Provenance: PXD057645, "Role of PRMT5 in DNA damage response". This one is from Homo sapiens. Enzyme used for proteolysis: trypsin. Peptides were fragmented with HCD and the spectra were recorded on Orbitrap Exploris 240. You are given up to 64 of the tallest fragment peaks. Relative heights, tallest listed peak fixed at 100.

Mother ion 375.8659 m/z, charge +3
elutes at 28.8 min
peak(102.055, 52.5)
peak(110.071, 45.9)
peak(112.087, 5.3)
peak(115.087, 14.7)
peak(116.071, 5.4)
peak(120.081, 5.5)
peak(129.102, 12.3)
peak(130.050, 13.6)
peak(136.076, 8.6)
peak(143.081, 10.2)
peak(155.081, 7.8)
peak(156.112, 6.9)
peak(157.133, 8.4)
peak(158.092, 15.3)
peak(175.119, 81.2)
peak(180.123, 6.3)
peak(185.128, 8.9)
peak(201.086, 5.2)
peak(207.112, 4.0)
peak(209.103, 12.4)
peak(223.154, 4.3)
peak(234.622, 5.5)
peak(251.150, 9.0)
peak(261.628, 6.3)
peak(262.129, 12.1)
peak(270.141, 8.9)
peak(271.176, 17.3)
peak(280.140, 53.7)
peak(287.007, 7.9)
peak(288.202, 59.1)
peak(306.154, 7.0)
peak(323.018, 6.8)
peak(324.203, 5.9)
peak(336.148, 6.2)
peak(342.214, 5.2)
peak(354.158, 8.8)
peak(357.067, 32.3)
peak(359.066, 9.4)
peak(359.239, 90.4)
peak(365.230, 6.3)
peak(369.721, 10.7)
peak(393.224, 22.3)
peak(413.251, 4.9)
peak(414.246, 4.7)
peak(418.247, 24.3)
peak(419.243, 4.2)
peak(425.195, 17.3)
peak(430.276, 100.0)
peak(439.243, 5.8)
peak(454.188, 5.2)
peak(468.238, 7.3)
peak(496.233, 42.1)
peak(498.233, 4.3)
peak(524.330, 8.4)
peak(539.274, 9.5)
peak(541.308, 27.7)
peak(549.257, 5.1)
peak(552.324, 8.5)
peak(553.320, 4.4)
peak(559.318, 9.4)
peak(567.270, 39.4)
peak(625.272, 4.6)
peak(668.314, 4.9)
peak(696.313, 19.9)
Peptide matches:
1) AAHLCAEAALR (almost certain)
Mods: none
Mass error: -0.2 ppm
Taxon: Homo sapiens
Order taken from the database: none
Ions assigned: 102.055 imm(E); 110.071 imm(H); 112.087 imm(R-NH3); 115.087 a2; 143.081 b2; 157.133 internal-AL-CO; 158.092 y1-NH3; 175.119 y1; 180.123 y3(2+); 185.128 internal-AL; 201.086 internal-AE; 209.103 internal-AH; 223.154 internal-HL-CO; 251.150 internal-HL; 262.129 b3-H2O; 271.176 y2-NH3; 280.140 b3; 288.202 y2; 342.214 y3-NH3; 354.158 internal-HLC; 359.239 y3; 365.230 a4; 393.224 b4; 413.251 y4-NH3; 425.195 internal-AHLC; 430.276 y4; 468.238 a5; 496.233 b5; 539.274 a6; 541.308 y5-H2O; 549.257 b6-H2O; 559.318 y5; 567.270 b6; 668.314 a7; 696.313 b7